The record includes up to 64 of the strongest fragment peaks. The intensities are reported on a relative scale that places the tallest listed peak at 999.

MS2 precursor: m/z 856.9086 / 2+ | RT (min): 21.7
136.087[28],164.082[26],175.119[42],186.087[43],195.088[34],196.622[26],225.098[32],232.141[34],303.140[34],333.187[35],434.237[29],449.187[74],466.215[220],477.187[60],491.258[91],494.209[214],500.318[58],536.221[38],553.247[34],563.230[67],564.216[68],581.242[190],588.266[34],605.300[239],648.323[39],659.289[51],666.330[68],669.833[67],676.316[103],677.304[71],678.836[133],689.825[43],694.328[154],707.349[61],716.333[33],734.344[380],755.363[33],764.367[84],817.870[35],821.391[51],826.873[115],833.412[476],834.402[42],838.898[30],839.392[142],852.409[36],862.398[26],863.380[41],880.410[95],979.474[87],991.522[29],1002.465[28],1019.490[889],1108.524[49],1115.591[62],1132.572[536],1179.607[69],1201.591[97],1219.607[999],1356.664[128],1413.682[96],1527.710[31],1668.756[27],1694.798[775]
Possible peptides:
1. ANNGHSLWVENGTTGR [99%]
Elemental formula: C71H109N25O25; Theoretical neutral mass: 1711.8026 Da; Precursor error: +0.0 ppm; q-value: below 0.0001; Taxon: Sordaria macrospora; Observed mass: 1711.803 Da; Order taken from the database: none
Ion assignments: y1 = 175.119 | y2 = 232.141 | y3 = 333.187 | y4 = 434.237 | y5 = 491.258 | y6 = 605.300 | y7 = 734.344 | y8 = 833.412 | y9 = 1019.490 | y10 = 1132.572 | y11 = 1219.607 | y12 = 1356.664 | y12 2+ = 678.836 | y13 = 1413.682 | y13 2+ = 707.349 | y14 2+ = 764.367 | y15 2+ = 821.391 | b2 = 186.087 | b5 = 494.209 | b6 = 581.242 | b7 = 694.328 | b8 = 880.410 | b9 = 979.474 | b10 = 1108.524 | y7-H2O = 716.333 | y9-NH3 = 1002.465 | y11-H2O = 1201.591 | y12-H2O 2+ = 669.833 | y14-H2O 2+ = 755.363 | b5-NH3 = 477.187 | b6-H2O = 563.230 | b6-NH3 = 564.216 | b7-H2O = 676.316 | b7-NH3 = 677.304 | b8-H2O = 862.398 | b8-NH3 = 863.380 | a5 = 466.215 | a6 = 553.247 | a7 = 666.330 | a8 = 852.409 | GH internal = 195.088 | HS internal = 225.098

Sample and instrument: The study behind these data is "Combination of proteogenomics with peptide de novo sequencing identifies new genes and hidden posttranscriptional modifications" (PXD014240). Organism of origin: Sordaria macrospora. Experimental condition: strain: R19027 (wild type); genotype: wild type; genome: PRJNA391581; material: mycelium; time: 7 days; medium: BMM liquid medium; method: trypsin digestion, pH 8. Digested with trypsin.